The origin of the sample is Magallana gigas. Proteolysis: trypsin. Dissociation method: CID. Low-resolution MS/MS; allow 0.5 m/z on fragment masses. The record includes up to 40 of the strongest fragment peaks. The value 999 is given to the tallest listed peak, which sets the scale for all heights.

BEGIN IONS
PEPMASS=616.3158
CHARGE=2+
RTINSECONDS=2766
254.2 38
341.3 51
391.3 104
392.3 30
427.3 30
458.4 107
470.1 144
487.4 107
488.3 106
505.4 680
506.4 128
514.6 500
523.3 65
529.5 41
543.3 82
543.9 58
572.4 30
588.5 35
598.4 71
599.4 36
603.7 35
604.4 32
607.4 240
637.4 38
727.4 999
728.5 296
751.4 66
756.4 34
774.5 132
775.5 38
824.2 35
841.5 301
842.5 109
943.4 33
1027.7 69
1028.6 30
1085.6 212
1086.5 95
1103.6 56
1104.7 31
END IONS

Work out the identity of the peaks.
y3 at 391.3, y3 13C at 392.3, b4 at 458.4, b9^2 at 470.1, y4-H2O at 487.4, y4 at 505.4, y4 13C at 506.4, y9^2 at 514.6, b10^2 at 543.3, precursor-H2O^2 at 607.4, b7 at 727.4, b7 13C at 728.5, y7-H2O at 756.4, y7 at 774.5, y7 13C at 775.5, b8 at 841.5, b8 13C at 842.5, y9 at 1027.7, y9 13C at 1028.6, b10 at 1085.6, b10 13C at 1086.5

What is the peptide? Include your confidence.
GFPRPGDNPFK
Confidence: confident, 99%

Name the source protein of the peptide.
Guanine nucleotide-binding protein subunit gamma (CGI_10015431, K1QCN7), residues 52 to 62.